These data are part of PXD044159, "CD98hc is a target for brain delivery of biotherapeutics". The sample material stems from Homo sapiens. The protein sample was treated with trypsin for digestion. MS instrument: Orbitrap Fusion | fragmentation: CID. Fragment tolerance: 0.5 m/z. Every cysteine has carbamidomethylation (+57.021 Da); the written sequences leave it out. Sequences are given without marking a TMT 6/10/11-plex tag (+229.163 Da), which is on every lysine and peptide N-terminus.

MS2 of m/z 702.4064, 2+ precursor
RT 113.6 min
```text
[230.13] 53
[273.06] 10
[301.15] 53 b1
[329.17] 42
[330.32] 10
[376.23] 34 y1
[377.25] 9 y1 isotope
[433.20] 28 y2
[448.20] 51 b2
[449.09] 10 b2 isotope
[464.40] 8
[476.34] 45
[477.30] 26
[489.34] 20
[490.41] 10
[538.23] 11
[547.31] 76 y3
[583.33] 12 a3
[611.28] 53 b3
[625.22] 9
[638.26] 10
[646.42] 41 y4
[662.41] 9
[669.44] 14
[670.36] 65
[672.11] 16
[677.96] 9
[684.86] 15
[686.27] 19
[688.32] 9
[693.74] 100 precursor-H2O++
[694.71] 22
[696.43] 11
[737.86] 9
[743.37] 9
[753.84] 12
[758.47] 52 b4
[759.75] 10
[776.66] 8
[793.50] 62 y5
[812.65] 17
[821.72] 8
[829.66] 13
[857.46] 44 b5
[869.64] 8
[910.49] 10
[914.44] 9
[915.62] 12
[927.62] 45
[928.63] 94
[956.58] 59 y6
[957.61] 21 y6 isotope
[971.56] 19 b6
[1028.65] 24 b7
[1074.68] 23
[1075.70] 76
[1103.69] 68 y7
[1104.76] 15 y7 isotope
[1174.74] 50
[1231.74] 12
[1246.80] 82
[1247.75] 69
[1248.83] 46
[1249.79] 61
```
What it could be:
1. AFYFVNGK	0.99
Modified residues: only the fixed ones
Chemical formula: C63[13C]8H104N12[15N]2O15
Calculated monoisotopic mass: 1402.8015 Da
Error: -2.3 ppm
Backbone bonds with an ion: 7 of 7
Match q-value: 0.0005
Protein match: LIM domain-containing protein 1 (LIMD1, Q9UGP4)
Residues: 511-518
Measured neutral mass: 1402.798 Da
Order not fixed by the main ion series: none